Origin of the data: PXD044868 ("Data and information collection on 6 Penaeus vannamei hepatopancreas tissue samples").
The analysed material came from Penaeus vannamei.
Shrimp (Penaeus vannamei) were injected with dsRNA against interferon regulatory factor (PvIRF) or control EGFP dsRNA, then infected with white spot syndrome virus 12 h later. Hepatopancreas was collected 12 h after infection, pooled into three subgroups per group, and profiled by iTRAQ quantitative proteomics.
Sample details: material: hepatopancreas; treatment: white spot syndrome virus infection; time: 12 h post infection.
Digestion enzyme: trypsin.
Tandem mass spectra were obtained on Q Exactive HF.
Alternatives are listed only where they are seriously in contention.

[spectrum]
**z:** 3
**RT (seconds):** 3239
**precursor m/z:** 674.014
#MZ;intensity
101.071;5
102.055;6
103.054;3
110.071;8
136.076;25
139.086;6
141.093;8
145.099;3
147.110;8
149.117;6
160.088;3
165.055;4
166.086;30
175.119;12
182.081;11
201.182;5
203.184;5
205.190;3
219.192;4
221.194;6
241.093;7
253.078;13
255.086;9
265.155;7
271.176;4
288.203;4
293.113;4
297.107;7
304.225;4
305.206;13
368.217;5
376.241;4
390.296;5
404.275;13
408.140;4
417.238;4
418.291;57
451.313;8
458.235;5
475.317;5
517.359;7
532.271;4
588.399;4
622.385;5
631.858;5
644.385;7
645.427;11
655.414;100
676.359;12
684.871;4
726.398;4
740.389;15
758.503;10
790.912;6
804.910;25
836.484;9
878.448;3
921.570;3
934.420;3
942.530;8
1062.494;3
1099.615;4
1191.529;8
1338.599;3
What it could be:
#1 (itraq8)-LPEVQLDHDQEFVF (almost certain, 99%)
Mods: an iTRAQ 8-plex tag on the N-terminus | Calculated mass: 2019.0256 Da | Intensity explained: 30% | From protein: Apple domain-containing protein (C7M84_021712, A0A3R7PF83) | Protein positions: 105-118 | Neutral mass: 2019.020 Da | Peptide ends: one end was not made by the enzyme
Annotation: 166.086 [y1], 265.155 [y2], 418.291 [b1], 644.385 [b3], 1099.615 [b7], 676.359 [b9(2+)], 740.389 [b10(2+)], 804.910 [b11(2+)], 878.448 [b12(2+)], 390.296 [a1], 101.071 [immonium Q], 102.055 [immonium E], 110.071 [immonium H]